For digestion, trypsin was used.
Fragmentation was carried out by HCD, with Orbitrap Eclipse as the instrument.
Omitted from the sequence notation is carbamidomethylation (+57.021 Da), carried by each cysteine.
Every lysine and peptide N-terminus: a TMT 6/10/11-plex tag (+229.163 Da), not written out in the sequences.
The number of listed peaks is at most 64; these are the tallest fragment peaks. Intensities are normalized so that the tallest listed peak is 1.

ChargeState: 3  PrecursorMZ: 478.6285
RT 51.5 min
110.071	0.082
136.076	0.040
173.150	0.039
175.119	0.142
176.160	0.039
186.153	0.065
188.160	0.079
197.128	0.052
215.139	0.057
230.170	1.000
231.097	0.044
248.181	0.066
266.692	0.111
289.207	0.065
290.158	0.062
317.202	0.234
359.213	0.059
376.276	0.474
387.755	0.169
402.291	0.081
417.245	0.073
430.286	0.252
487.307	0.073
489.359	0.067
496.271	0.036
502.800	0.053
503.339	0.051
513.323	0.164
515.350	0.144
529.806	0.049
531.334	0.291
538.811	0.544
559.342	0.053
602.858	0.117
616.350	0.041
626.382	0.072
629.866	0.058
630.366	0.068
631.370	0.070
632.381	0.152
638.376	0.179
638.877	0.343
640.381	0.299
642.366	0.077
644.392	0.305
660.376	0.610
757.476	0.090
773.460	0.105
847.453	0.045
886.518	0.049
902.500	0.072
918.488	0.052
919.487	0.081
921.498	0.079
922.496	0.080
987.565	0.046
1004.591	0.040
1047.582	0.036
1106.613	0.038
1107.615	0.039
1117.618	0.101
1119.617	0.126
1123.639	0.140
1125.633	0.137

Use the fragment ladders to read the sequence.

A neutral mass of 1432.864 Da follows from the precursor at m/z 478.6285 with charge 3+.

b series, reading in from the N-terminus, initial value a proton (1.007):
b1 317.202: +316.195 = S with the terminal +229.16
b2 430.286: +113.084 = L/I
b3 531.334: +101.048 = T
b4 660.376: +129.042 = E
b5 773.460: +113.084 = L/I
b6 902.500: +129.040 = E
From the last b ion to the whole peptide (MH+ - H2O): 513.36 = tentatively K(+229.16) + R, order unknown

So far the sequence reads SLTELE<gap 513.36>, with masses in place of the unread parts. L = Leu or Ile.

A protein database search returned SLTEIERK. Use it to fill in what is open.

- RK[TMT6plex]: calculated 513.359, observed 513.36
Calculated mass 1432.866 Da; observed 1432.864 Da.

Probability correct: 99%
Annotation: int LT-H2O 197.128 | int LT 215.139 | whole tag 230.170 | int TE 231.097 | y2++ 266.692 | a1 289.207 | b1 317.202 | y1 376.276 | y4++ 387.755 | a2 402.291 | b2 430.286 | y6++ 502.800 | a3 503.339 | b3-H2O 513.323 | y2-NH3 515.350 | b7++ 529.806 | b3 531.334 | y7++ 559.342 | a4 632.381 | b4-H2O 642.366 | y3-NH3 644.392 | b4 660.376 | y4-NH3 757.476 | b5 773.460 | y5-NH3 886.518 | b6 902.500 | y6-NH3 987.565 | y6 1004.591